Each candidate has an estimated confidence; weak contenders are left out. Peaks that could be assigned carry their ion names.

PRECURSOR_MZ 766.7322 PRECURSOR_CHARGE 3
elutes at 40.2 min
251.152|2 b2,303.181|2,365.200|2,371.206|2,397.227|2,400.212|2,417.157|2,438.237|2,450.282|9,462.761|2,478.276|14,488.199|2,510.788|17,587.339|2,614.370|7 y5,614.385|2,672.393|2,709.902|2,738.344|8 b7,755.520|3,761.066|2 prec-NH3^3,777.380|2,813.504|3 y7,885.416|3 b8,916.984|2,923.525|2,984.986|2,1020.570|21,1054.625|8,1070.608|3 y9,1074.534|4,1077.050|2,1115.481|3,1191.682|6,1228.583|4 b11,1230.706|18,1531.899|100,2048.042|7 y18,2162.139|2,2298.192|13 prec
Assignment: HLSEEAAFETLEQAKPWLAK [very likely]
Modifications: none | Formula: C105H160N26O32 | Monoisotopic mass: 2297.1692 Da | Error: +2.4 ppm | Share of listed intensity explained: 18% | Protein: Adenine deaminase (CCNA_03284, B8H3Z4) | Protein's organism: Caulobacter vibrioides | Stretches of unproven order: H1-L2, S3-A7, E9-L11, E12-Q13, A14-K15, P16-K20

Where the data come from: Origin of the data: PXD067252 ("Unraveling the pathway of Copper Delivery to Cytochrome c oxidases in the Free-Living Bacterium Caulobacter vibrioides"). The sample was sourced from Caulobacter vibrioides NA1000. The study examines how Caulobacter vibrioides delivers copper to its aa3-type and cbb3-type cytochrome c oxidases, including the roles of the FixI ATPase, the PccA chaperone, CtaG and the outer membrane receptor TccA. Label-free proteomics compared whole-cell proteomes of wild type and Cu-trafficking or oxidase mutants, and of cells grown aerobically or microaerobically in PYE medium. Conditions of this sample: strain: NA1000; material: whole cells. Digestion enzyme: trypsin. Run on timsTOF Pro.